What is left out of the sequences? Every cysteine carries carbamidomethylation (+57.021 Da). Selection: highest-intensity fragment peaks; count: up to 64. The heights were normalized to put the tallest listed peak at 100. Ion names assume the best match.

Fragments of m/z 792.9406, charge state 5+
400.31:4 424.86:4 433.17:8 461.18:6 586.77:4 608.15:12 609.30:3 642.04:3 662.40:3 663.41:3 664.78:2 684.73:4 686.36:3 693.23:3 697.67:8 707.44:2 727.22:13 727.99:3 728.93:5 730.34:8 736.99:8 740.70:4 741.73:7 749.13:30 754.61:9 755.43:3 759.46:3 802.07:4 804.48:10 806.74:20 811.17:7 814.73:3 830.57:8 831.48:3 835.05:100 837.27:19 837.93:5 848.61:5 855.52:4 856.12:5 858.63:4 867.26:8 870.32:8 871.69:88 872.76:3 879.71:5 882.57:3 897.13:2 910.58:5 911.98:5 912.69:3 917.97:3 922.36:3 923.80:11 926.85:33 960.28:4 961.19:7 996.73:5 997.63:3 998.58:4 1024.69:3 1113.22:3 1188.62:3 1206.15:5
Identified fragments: 400.31: y3 +KPR, 662.40: y5 +FD, 754.61: y12 2+, 804.48: y20 3+, 870.32: y22 3+ +VV, 727.22: b12 2+, 830.57: y6-H2O, 461.18: b4-H2O, 608.15: b5-H2O, 837.27: y21 3+ or b7-NH3, 923.80: y23 3+ or b24 3+, 609.30: b5-H2O isotope, 831.48: y6-H2O isotope
Candidates, best first:
1. EEGYM[Oxidation]LDDSHCVVSDSEAYHLGQEETDWFDKPR	99%
Modified residues: oxidation on M5 | Monoisotopic mass: 3959.6527 Da | Protein: Protein bassoon (Bsn, O88737) | Position in protein: 3565-3597 | Organism: Mus musculus | Order not shown by the fragments: E1-C11, S14-L21, G22-W28, F29-D30, K31-R33

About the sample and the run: Species in the dataset: Mus musculus and Rattus norvegicus. Sample conditions: material: brain membrane fraction; treatment: affinity purification with anti-NXPH1; method: Orbitrap Elite, CID top10. The proteins had been digested by trypsin. Ion dissociation was performed by CID. The fragment scans are low resolution (about ±0.5 m/z).